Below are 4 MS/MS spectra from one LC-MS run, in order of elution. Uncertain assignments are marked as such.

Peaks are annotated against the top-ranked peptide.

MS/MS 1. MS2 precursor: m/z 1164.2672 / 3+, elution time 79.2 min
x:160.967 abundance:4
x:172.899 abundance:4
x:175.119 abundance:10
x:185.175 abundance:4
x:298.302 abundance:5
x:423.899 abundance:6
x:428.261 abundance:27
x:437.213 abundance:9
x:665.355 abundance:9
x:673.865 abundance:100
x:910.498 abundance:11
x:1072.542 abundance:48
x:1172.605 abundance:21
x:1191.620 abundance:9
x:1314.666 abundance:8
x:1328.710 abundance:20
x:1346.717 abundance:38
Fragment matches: y1 +R 175.12, y11 1346.72, y11 2+ 673.87, y15 2+ 910.50, b18 2+ 1072.54, b20 2+ +SL 1172.61, y11-H2O 1328.71, y11-NH3 2+ 665.36
Likeliest peptide: QLQDELEM[Oxidation]LVERLGEKDTSLYRPALEELR isolated at M+1
Confidence: 25%

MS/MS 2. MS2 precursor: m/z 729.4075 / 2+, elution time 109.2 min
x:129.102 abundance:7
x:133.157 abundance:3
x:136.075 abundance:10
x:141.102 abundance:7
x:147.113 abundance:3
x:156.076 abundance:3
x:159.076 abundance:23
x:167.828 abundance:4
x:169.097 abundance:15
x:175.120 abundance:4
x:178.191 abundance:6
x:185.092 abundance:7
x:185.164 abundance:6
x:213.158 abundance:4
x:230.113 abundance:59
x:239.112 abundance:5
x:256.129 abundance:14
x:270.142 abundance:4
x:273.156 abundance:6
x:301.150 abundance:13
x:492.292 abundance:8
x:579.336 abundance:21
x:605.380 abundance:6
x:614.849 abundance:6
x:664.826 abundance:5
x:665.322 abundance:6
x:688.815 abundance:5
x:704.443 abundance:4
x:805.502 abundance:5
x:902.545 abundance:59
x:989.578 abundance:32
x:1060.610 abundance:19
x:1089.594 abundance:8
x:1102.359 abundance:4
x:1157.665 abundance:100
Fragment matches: y1 +R 175.12, y4 +GFL 492.29, y5 +L 605.38, y6 +V 704.44, y8 +PT 902.55, y9 +S 989.58, y10 +A 1060.61, y11 +P 1157.67, y11 2+ 579.34, y12 2+ +A 614.85, b2 +TG 159.08, b3 +A 230.11, b4 +A 301.15, a4 273.16, int. AP-CO 141.10, int. AP 169.10, int. SP 185.09, int. VL-CO 185.16, int. VL 213.16, int. PAS 256.13
Likeliest peptide: TGAAPASPTVLGFLR
Confidence: 99%
Monoisotopic mass: 1456.8038 Da | Precursor mass error: -2.3 ppm | Share of listed intensity explained: 84%

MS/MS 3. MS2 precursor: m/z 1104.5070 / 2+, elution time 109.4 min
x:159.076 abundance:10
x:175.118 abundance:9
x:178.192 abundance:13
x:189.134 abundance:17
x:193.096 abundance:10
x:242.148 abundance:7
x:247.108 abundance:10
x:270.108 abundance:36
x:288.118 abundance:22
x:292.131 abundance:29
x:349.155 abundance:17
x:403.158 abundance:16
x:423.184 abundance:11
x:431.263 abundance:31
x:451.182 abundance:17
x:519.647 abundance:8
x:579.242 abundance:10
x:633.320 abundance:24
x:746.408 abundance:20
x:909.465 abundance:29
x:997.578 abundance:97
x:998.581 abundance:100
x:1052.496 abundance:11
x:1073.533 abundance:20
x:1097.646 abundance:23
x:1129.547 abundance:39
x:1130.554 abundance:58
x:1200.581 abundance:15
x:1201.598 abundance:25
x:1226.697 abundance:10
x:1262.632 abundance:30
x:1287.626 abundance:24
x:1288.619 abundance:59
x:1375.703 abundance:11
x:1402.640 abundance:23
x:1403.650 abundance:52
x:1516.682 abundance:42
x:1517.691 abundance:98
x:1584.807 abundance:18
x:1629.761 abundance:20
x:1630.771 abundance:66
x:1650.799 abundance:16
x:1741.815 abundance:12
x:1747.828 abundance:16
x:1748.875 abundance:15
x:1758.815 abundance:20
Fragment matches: y1 +R 175.12, y3 +LE[Methyl] 431.26, y5 +SD 633.32, y6 +L 746.41, y7 +Y 909.47, y9 +GY 1129.55, y10 +A 1200.58, y11 +S 1287.63, y12 +D 1402.64, y13 +N 1516.68, y14 +L 1629.76, b2 +AS 159.08, b3 +E 288.12, b4 +Y 451.18, b5 +Q 579.24, b3-H2O 270.11, a4 423.18, int. AGY 292.13
Likeliest peptide: ASEYQLNDSAGYYLSDLE[Methyl]R
Confidence: 50%
Runners-up: ASEYQLNDSAGYYLSDLER[Methyl], probability 35%
Too few site-determining ions to place the modification firmly.

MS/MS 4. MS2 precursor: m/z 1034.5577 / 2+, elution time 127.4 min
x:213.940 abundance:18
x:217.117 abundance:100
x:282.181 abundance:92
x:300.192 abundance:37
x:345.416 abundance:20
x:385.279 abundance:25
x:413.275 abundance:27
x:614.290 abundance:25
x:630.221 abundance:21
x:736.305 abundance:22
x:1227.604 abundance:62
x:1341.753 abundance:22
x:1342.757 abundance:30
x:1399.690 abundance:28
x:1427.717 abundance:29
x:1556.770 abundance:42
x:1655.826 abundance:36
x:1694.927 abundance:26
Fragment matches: y2 +PT 217.12, y5 +HPY 614.29, y10 1227.60, y12 +TV 1427.72, y13 +E 1556.77, y14 +V 1655.83, b3 +ISV 300.19, b4 +I 413.28, b12 1341.75, b3-H2O 282.18, a4 385.28, b12 M+1 1342.76
Likeliest peptide: ISVIVETVYTHVLHPYPT
Confidence: 90%
Monoisotopic mass: 2067.1041 Da | Precursor mass error: -1.6 ppm | Share of listed intensity explained: 80%

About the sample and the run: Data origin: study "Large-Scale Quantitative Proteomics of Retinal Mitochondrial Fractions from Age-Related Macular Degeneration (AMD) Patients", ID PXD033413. Biological source: Homo sapiens. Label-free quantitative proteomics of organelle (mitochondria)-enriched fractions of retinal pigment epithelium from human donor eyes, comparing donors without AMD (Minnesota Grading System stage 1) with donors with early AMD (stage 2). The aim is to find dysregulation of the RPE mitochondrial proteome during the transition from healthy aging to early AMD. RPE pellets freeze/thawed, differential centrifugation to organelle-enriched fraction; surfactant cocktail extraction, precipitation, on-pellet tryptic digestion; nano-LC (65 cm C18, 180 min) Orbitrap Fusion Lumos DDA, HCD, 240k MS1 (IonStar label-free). Sample conditions: material: retinal pigment epithelium, organelle-enriched fraction; clinical group: no AMD (Minnesota Grading System stage 1). The enzyme used for digestion was trypsin. Which instrument? Orbitrap Fusion Lumos.